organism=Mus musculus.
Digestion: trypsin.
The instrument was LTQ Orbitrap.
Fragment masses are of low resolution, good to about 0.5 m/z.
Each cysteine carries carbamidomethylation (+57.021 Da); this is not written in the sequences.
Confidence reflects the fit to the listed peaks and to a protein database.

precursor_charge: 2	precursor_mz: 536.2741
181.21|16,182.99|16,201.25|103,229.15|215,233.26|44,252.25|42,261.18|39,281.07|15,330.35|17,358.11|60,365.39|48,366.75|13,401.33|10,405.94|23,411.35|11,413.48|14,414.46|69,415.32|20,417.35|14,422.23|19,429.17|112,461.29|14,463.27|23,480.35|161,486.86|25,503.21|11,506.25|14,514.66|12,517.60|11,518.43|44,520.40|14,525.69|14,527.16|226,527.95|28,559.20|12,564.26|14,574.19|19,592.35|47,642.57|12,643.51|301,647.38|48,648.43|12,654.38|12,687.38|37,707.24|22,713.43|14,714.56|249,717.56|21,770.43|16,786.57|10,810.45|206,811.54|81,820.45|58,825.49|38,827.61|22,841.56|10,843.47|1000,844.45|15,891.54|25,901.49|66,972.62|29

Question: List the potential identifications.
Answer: VEEAYDLAR(+6) (prob. 0.99)

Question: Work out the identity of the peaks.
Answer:
m/z 843.47: y_7
m/z 643.51: y_5
m/z 714.56: y_6
m/z 527.16: parent-H2O²⁺
m/z 229.15: b_2
m/z 480.35: y_4
m/z 429.17: b_4
m/z 201.25: a_2
m/z 820.45: b_7
m/z 365.39: y_3
m/z 592.35: b_5
m/z 252.25: y_2
m/z 825.49: y_7-H2O
m/z 972.62: y_8
m/z 891.54: b_8
m/z 486.86: y_8²⁺
m/z 463.27: y_4-NH3
m/z 707.24: b_6
m/z 844.45: y_7 13C

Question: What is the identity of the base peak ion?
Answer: The peak at m/z 843.47 is the ion y_7, which here means the last 7 residues (EAYDLAR), charge 1+.

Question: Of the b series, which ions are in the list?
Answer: b2, b4, b5, b6, b7 and b8.

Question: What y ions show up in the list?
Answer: y2, y3, y4, y5, y6, y7 and y8.